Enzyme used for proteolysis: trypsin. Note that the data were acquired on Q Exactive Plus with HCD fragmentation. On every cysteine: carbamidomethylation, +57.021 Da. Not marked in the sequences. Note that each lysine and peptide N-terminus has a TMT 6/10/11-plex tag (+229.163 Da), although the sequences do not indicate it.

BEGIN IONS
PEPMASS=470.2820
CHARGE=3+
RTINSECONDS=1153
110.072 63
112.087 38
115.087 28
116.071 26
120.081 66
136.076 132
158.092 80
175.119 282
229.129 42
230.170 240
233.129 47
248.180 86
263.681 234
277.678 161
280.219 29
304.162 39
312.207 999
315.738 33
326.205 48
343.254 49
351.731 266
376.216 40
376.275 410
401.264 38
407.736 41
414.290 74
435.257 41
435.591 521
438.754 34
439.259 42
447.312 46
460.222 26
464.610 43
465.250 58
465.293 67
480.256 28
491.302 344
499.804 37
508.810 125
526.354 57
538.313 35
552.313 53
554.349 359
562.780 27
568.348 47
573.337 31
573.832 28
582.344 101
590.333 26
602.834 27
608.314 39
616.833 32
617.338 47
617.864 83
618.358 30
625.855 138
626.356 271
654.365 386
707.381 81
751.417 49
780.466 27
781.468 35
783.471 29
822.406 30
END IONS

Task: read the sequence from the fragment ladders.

Precursor at m/z 470.2820 and 3+, hence neutral mass 1407.824 Da.

Beginning at water plus a proton (19.018), read the y ions from the C-terminus:
y1 175.119: +156.101 = R
y(n) 480.256: +305.137 = an unresolved gap
y(n) 608.314: +128.058 = Q
y(n) 707.381: +99.067 = V
y(n) 822.406: +115.025 = D
Last y ion to whole peptide (MH+): 586.43 = K(+229.16) with the terminal +229.16

That gives KDVQ[305.137 Da]R; these steps do not settle the rest.

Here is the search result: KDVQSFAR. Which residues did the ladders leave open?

305.137: SFA, 305.138 by calculation
Whole peptide: calculated 1407.824 Da, measured 1407.824.

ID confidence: near certain
What each peak is:
175.119 y1
480.256 y4
608.314 y5
707.381 y6
822.406 y7
351.731 b2^2
401.264 b3^2
465.293 b4^2
508.810 b5^2
582.344 b6^2
617.864 b7^2
158.092 y1-17
229.129 y2-17
499.804 b5-18^2
573.337 b6-18^2
573.832 b6-17^2
464.610 prec-17^3
112.087 imm(R-17)
120.081 imm(F)
230.170 whole tag